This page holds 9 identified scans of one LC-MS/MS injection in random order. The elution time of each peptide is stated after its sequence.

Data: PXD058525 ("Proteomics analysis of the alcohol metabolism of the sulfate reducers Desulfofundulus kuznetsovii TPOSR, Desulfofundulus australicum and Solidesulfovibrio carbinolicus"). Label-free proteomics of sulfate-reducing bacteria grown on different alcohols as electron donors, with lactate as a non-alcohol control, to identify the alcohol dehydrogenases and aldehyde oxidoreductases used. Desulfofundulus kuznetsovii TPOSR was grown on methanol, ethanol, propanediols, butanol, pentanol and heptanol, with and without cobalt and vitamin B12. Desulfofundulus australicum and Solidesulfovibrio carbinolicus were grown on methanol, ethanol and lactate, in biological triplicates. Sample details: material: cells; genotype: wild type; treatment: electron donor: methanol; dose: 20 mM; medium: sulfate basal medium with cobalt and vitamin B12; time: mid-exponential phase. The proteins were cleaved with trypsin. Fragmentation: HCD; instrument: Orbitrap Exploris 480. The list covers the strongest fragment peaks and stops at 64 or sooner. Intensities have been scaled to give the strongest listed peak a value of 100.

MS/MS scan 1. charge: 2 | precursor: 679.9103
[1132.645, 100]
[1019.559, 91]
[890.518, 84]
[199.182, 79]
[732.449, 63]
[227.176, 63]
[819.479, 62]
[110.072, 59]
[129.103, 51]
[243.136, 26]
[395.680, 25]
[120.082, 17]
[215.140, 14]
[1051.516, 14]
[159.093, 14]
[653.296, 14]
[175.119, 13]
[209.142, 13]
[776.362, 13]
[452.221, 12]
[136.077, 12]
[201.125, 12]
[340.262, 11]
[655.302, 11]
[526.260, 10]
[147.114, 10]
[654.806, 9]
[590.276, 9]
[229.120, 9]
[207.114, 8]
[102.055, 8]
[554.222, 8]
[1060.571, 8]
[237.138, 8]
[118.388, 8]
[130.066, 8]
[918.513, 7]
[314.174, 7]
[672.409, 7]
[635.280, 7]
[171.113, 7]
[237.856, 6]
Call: LILEASPAYLIR
P(correct): 99%
What each peak is: 102.055 imm E, 136.077 imm Y, 175.119 y1, 199.182 a2, 215.140 internal-LE-CO, 227.176 b2, 243.136 internal-LE, 314.174 internal-LEA, 340.262 b3, 732.449 y6, 819.479 y7, 890.518 y8, 1019.559 y9, 1132.645 y10
tR = 36.3 min

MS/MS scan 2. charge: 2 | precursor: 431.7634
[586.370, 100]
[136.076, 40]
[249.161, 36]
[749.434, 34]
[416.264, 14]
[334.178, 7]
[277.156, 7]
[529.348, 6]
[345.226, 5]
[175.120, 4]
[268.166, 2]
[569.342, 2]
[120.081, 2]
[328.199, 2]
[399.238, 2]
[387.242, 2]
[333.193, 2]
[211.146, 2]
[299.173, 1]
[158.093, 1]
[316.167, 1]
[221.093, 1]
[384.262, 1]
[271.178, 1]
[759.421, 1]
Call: LYGLAGLR
P(correct): 99%
What each peak is: 136.076 imm Y, 158.093 y1-NH3, 175.120 y1, 221.093 internal-YG, 249.161 a2, 271.178 y2-NH3, 277.156 b2, 299.173 internal-GLAG, 316.167 b3-H2O, 328.199 y3-NH3, 334.178 b3, 345.226 y3, 399.238 y4-NH3, 416.264 y4, 529.348 y5, 569.342 y6-NH3, 586.370 y6, 749.434 y7
tR = 28.4 min

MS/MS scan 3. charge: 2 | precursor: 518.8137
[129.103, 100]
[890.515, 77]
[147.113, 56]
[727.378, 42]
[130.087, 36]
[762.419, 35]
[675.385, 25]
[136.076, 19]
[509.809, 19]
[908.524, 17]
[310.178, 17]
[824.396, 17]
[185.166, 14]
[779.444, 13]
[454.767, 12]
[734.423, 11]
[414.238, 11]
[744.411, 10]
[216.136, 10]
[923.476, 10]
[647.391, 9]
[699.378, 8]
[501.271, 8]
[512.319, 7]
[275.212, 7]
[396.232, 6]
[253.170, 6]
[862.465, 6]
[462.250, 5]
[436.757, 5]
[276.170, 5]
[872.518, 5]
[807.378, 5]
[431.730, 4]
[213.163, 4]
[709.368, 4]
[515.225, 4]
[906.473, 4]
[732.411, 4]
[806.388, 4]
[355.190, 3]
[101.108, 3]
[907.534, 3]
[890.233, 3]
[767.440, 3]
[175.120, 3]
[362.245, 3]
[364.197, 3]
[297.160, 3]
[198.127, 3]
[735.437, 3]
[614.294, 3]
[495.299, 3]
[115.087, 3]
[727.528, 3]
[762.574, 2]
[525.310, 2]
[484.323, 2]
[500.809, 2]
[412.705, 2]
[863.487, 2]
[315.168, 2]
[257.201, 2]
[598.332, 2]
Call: IRELYSKK
P(correct): 99%
What each peak is: 101.108 imm K, 129.103 y1-H2O, 130.087 y1-NH3, 136.076 imm Y, 147.113 y1, 198.127 internal-SK-H2O, 216.136 internal-SK, 253.170 b2-NH3, 257.201 y2-H2O, 275.212 y2, 362.245 y3, 436.757 b7-H2O^2, 495.299 b4-NH3, 509.809 precursor-H2O^2, 512.319 b4, 525.310 y4, 647.391 a5, 675.385 b5, 734.423 a6, 744.411 b6-H2O, 762.419 b6, 767.440 y6, 872.518 b7-H2O, 890.515 b7
tR = 9.3 min

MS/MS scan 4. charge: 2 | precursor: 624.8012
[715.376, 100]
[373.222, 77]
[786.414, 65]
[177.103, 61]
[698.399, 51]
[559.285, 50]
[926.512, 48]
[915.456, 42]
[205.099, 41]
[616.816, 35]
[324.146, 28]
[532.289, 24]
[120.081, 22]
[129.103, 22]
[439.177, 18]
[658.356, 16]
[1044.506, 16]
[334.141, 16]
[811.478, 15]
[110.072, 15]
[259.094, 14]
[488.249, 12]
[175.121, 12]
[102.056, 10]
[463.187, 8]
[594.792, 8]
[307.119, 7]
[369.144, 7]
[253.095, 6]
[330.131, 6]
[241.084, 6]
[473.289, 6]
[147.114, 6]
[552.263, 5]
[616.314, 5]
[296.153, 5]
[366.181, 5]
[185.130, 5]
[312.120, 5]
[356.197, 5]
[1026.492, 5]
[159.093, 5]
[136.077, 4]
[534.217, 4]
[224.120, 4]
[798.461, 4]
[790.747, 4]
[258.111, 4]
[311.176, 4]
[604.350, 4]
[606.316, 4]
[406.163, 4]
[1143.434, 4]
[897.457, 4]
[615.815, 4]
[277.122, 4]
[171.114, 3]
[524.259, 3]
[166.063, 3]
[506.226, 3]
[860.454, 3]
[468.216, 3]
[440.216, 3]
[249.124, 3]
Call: GFEEAGVADPTR
P(correct): 99%
What each peak is: 102.056 imm E, 120.081 imm F, 171.114 internal-VA, 175.121 y1, 177.103 a2, 205.099 b2, 241.084 internal-EE-H2O, 249.124 internal-FE-CO, 258.111 internal-EAG, 259.094 internal-EE, 277.122 internal-FE, 312.120 internal-EEA-H2O, 330.131 internal-EEA, 334.141 b3, 356.197 y3-NH3, 373.222 y3, 406.163 internal-FEE, 463.187 b4, 488.249 y4, 506.226 a5, 534.217 b5, 559.285 y5, 658.356 y6, 715.376 y7, 786.414 y8, 897.457 y9-H2O, 915.456 y9, 1026.492 y10-H2O, 1044.506 y10
tR = 19.3 min

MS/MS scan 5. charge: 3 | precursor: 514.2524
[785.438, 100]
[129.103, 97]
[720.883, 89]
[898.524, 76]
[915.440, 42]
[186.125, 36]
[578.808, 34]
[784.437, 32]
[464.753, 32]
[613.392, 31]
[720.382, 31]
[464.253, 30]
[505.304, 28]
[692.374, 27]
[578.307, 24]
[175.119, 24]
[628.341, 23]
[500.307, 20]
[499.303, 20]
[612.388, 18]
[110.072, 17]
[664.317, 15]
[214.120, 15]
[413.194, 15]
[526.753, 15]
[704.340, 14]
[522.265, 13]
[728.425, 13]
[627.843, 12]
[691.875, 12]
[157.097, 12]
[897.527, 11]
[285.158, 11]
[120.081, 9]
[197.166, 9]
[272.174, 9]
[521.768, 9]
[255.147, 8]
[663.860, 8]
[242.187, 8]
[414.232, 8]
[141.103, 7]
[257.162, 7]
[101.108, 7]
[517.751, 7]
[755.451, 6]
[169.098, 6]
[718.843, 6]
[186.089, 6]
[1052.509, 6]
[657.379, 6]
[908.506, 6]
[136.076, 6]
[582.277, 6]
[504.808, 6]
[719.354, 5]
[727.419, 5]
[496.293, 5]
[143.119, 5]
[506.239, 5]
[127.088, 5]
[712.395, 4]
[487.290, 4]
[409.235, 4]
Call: NVFQHPNPTEAMR
P(correct): 99%
What each peak is: 110.072 imm H, 120.081 imm F, 175.119 y1, 186.125 a2, 214.120 b2, 506.239 y4, 517.751 y9-H2O^2, 526.753 y9^2, 582.277 y10-NH3^2, 664.317 y11^2, 704.340 y6, 915.440 y8, 1052.509 y9
tR = 20.4 min

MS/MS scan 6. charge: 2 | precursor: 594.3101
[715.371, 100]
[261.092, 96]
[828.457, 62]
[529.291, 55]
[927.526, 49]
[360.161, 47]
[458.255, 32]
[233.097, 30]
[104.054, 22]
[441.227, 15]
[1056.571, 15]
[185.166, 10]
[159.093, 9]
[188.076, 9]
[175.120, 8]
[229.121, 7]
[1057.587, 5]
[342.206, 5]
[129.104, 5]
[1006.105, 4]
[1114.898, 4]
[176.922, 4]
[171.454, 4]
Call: MEVLWAPWR
P(correct): 99%
What each peak is: 104.054 imm M, 159.093 imm W, 175.120 y1, 229.121 internal-EV, 233.097 a2, 261.092 b2, 342.206 internal-EVL, 360.161 b3, 441.227 y3-NH3, 458.255 y3, 529.291 y4, 715.371 y5, 828.457 y6, 927.526 y7, 1056.571 y8
tR = 41.9 min

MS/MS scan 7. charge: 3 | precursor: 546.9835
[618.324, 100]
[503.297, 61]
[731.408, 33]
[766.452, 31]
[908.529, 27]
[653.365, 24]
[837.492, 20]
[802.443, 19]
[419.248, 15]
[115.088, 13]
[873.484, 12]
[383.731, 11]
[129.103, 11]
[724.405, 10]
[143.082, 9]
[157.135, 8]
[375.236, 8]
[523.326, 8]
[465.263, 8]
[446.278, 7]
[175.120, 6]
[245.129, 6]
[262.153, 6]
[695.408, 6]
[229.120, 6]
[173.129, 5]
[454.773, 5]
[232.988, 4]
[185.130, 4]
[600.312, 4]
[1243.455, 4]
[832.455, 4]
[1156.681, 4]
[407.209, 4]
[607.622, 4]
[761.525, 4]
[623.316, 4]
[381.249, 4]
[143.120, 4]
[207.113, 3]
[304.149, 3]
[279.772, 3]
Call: AADKPGLLAAIDGALSR
P(correct): 99%
What each peak is: 115.088 a2, 143.082 b2, 157.135 internal-LA-CO, 175.120 y1, 185.130 internal-LA, 229.120 internal-ID, 245.129 y2-NH3, 262.153 y2, 375.236 y3, 381.249 internal-PGLL, 383.731 b8^2, 419.248 b9^2, 446.278 y4, 454.773 b10^2, 503.297 y5, 523.326 internal-PGLLAA, 600.312 y6-H2O, 618.324 y6, 653.365 b7, 724.405 b16-NH3^2, 731.408 y7, 766.452 b8, 802.443 y8, 837.492 b9, 873.484 y9, 908.529 b10, 1156.681 y12
tR = 38.3 min

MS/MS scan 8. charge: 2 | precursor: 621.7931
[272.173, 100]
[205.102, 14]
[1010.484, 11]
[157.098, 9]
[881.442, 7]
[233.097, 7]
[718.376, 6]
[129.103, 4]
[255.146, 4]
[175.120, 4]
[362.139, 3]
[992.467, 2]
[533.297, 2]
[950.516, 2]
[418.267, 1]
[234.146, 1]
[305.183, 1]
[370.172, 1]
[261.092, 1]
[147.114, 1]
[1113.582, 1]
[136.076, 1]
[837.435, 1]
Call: TMEYGQDLASK
P(correct): 99%
What each peak is: 129.103 y1-H2O, 136.076 imm Y, 147.114 y1, 205.102 a2, 233.097 b2, 234.146 y2, 305.183 y3, 362.139 b3, 418.267 y4, 533.297 y5, 718.376 y7, 881.442 y8, 992.467 y9-H2O, 1010.484 y9
tR = 19.1 min

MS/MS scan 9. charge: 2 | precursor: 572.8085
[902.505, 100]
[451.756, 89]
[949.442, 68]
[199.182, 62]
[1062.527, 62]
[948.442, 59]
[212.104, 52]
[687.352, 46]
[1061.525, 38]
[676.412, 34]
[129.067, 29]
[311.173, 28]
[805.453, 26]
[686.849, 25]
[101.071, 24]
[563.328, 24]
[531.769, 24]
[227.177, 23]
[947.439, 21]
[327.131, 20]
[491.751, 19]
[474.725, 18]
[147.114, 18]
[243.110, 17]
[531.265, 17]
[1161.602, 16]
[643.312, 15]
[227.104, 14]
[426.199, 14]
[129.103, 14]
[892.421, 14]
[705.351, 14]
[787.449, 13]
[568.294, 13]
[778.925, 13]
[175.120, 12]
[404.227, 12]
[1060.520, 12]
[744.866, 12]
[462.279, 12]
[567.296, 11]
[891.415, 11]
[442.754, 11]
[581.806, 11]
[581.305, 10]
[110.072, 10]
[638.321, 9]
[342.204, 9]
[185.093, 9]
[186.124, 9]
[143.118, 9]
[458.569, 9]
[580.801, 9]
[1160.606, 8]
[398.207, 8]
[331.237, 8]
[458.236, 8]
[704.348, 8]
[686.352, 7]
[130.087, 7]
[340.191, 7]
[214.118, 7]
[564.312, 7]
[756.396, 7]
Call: GANPELTMALK
P(correct): 99%
What each peak is: 101.071 a2, 129.067 b2, 129.103 y1-H2O, 130.087 y1-NH3, 147.114 y1, 243.110 b3, 331.237 y3, 340.191 internal-PEL, 442.754 y8-H2O^2, 451.756 y8^2, 462.279 y4, 563.328 y5, 643.312 internal-PELTMA, 676.412 y6, 787.449 y7-H2O, 805.453 y7, 902.505 y8
Probably mixed in: ILDPNVLGGEHYGTAR [z=3] - 175.120 y1, 227.177 b2, 342.204 b3, 404.227 y4, 704.348 y6, 947.439 y9, 1060.520 y10
tR = 25.6 min